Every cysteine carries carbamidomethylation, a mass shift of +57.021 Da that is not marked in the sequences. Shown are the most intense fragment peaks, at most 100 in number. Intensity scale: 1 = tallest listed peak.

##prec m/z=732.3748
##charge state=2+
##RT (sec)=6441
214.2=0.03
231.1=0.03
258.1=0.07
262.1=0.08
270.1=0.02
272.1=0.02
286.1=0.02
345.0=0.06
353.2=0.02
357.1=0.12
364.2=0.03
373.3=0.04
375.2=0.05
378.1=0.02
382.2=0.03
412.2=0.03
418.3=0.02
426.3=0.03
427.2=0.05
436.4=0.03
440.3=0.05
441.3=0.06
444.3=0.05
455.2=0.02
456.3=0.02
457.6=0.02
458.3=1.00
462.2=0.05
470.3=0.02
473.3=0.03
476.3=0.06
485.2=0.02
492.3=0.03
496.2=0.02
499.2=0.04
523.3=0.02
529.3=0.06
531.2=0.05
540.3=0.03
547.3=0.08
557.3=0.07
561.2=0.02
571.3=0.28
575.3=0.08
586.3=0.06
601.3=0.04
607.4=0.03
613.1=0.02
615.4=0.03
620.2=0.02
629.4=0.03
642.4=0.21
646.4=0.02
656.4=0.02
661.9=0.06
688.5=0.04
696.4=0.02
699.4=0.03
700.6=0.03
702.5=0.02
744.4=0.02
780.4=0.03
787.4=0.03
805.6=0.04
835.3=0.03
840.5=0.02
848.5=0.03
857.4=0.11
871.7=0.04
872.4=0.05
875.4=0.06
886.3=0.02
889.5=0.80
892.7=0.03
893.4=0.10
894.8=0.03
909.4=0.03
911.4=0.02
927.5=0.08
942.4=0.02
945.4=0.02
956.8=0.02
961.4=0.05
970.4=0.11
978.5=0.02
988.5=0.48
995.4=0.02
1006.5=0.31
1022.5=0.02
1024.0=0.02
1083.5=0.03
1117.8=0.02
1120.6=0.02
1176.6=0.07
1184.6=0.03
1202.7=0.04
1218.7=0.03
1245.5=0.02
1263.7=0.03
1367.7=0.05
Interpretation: LSSGMVCSALPVSR 99%
Modifications: only the fixed ones
Calculated mass: 1462.7272 Da
Mass error: +5.3 ppm
From protein: Eukaryotic translation initiation factor eIF2A family protein (CGC20_37435, A0A3S7WUM3)
Residues: 185-198
Species: Leishmania donovani
Residues the ladder does not order: L1-S2, G4-M5, C7-S8, P11-V12, S13-R14
Labelled peaks:
- y2, 262.1
- y4, 458.3
- y5, 571.3
- y6, 642.4
- y8, 889.5
- y9, 988.5
- y11, 1176.6
- y12, 1263.7
- b5, 476.3
- b6, 575.3
- b9, 893.4
- b10, 1006.5
- b12, 1202.7
- y4-H2O, 440.3
- y8-NH3, 872.4
- y9-H2O, 970.4
- b3-H2O, 270.1
- b6-H2O, 557.3
- b9-H2O, 875.4
- b12-H2O, 1184.6
- a6, 547.3

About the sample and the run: Material from Leishmania donovani was analysed. Experimental condition: strain: HU3; material: promastigote cells; time: mid-logarithmic growth phase; medium: RPMI with 10% fetal bovine serum and hemin. For digestion, trypsin was used. Analysis was carried out on LTQ Orbitrap Velos. Fragment m/z values are accurate only to about 0.5.